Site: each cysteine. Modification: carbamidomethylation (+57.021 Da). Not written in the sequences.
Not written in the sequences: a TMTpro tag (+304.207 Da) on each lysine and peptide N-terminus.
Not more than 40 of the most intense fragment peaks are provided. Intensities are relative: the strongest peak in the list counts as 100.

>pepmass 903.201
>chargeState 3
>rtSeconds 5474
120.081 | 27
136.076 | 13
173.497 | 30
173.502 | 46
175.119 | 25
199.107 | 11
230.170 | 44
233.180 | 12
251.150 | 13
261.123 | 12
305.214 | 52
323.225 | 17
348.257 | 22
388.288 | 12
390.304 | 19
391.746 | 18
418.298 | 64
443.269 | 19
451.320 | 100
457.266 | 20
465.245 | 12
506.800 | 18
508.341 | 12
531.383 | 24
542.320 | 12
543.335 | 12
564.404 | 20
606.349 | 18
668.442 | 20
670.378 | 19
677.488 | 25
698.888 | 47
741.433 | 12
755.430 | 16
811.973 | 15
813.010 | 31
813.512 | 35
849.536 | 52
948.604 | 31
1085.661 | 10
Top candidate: ILHGGMVAQQGLLHVGDIIK, near certain
PTMs: only the fixed ones
Molecular formula: C110[13C]14H209N29[15N]4O31S
Calculated monoisotopic mass: 2706.5864 Da
Matched intensity: 61%
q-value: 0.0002
Ions assigned: y1 at 451.320, b1 at 418.298, y5 at 849.536, tag ion at 305.214, b11^2 at 698.888, y6 at 948.604, y3 at 677.488, b2 at 531.383, y2 at 564.404, b6^2 at 457.266, b3 at 668.442, b10^2 at 670.378, a1 at 390.304, b7^2 at 506.800, b5^2 at 391.746, b9^2 at 606.349, b12^2 at 755.430, b13^2 at 811.973, internal LH at 251.150, b8^2 at 542.320, y7^2 at 543.335, y7 at 1085.661

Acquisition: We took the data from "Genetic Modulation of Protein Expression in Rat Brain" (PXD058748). The sample was taken from Rattus norvegicus. Sample details: material: whole brain. Protein cleavage by trypsin. Fragmentation was carried out by HCD, with Orbitrap Fusion as the instrument.